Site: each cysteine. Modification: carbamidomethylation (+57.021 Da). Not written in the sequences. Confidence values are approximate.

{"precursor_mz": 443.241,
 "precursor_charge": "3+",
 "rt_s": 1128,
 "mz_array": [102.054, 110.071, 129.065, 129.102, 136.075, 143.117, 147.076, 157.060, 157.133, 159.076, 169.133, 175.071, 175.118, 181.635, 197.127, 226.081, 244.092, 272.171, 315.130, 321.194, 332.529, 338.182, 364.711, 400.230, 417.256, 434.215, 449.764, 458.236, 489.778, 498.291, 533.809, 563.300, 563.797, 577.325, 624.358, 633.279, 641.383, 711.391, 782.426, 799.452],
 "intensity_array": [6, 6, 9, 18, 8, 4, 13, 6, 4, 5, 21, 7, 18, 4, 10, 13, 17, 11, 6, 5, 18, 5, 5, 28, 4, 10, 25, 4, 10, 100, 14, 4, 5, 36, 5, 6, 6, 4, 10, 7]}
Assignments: y(1) +R (175.118), y(5) (641.383), y(5)(2+) (321.194), y(6)(2+) +S (364.711), y(7) +A (799.452), y(7)(2+) (400.230), y(8)(2+) +V (449.764), y(9)(2+) +P (498.291), y(10)(2+) +A (533.809), y(11)(2+) +S (577.325), b(2) +SS (175.071), y(5)-17 (624.358), y(6)-17 (711.391), y(7)-17 (782.426), y(9)-17(2+) (489.778), b(2)-18 (157.060), b(3)-18 (244.092), b(4)-18 (315.130), a(2) (147.076), int(SA) (159.076), int(PV-28) (169.133), int(PV) (197.127)
Match: SSSAPVASPNVRR [99%]
PTMs: none; Molecular formula: C54H94N20O19; Explained intensity: 72%; Backbone bonds with an ion: 8 of 12; Neutral mass: 1326.701 Da

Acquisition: Sampled organism(s): Mus musculus. Protease: trypsin. Fragment spectra were generated by HCD and measured on Orbitrap Eclipse.